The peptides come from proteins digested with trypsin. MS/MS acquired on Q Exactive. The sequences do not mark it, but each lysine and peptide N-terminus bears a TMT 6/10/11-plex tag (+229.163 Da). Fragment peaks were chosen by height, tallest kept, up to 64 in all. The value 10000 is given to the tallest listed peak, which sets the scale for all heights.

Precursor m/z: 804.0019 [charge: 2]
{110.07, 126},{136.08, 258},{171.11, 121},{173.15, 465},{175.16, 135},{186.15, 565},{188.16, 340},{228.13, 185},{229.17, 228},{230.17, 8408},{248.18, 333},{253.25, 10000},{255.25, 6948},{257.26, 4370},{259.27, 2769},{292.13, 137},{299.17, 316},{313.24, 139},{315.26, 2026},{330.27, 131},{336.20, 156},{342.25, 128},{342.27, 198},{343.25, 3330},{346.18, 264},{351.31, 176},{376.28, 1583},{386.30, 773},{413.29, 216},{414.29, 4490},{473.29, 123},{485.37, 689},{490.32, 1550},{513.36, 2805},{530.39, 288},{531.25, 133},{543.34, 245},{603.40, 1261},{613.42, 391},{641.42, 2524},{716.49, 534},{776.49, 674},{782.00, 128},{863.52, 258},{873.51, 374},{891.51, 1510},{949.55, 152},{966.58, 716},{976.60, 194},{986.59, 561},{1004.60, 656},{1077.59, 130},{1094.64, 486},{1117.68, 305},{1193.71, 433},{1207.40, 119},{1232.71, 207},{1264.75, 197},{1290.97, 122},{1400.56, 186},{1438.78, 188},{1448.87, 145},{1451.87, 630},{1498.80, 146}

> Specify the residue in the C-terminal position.
Lysine, K.

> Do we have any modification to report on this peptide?
Nope.

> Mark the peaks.
y1 +K = 376.28; y2 +N = 490.32; y3 +L = 603.40; y4 +L = 716.49; y6 +YS = 966.58; y7 +Q = 1094.64; y8 +V = 1193.71; y9 +A = 1264.75; b1 +L = 343.25; b2 +A = 414.29; b3 +V = 513.36; b4 +Q = 641.42; b6 +YS = 891.51; b7 +L = 1004.60; b8 +L = 1117.68; y2-NH3 = 473.29; y6-NH3 = 949.55; b6-H2O = 873.51; b7-H2O = 986.59; a1 = 315.26; a2 = 386.30; a3 = 485.37; a4 = 613.42; a6 = 863.52; a7 = 976.60; internal AV = 171.11; internal VQ = 228.13; internal QY = 292.13; internal AVQ = 299.17; Y immonium = 136.08; tag ion = 230.17

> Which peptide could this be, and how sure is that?
  LAVQYSLLNK | 99%

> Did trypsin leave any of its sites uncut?
There are none.

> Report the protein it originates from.
NADP-dependent oxidoreductase domain-containing protein (KIW84_072694, A0A9D4ZWC9, Pisum sativum), residues 253 to 262.